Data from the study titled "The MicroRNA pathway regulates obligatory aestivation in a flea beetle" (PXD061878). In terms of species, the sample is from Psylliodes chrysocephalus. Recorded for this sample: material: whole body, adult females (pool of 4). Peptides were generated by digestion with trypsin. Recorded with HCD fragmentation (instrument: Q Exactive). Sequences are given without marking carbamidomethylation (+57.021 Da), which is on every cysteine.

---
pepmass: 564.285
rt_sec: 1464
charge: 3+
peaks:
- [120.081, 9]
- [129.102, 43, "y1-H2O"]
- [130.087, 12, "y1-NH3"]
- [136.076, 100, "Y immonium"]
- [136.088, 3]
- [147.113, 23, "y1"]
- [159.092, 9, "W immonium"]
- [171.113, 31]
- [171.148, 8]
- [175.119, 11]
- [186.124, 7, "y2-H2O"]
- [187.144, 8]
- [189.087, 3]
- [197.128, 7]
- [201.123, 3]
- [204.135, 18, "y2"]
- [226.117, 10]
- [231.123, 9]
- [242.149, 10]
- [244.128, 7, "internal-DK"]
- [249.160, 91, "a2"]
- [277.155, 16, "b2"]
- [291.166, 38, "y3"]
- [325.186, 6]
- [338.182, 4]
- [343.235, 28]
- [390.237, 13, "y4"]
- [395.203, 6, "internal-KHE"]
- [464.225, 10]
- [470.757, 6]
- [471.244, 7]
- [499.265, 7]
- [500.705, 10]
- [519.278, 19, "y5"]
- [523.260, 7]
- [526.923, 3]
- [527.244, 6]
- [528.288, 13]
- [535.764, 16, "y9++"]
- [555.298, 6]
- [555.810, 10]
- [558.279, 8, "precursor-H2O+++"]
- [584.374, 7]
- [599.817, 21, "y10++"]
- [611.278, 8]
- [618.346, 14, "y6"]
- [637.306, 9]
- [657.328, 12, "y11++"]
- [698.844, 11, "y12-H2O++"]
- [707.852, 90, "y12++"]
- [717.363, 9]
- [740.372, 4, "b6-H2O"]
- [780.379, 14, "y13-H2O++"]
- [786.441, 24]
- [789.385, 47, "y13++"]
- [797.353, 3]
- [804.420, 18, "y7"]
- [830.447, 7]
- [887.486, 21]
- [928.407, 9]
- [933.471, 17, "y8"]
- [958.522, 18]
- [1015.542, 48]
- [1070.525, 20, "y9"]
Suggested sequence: LYTDKHEWVEVSGK [99%]
Modified residues: none; Elemental formula: C77H115N19O24; Calculated mass: 1689.8362 Da; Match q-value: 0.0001; Taxon: Psylliodes chrysocephalus; Residues whose order the peaks leave open: none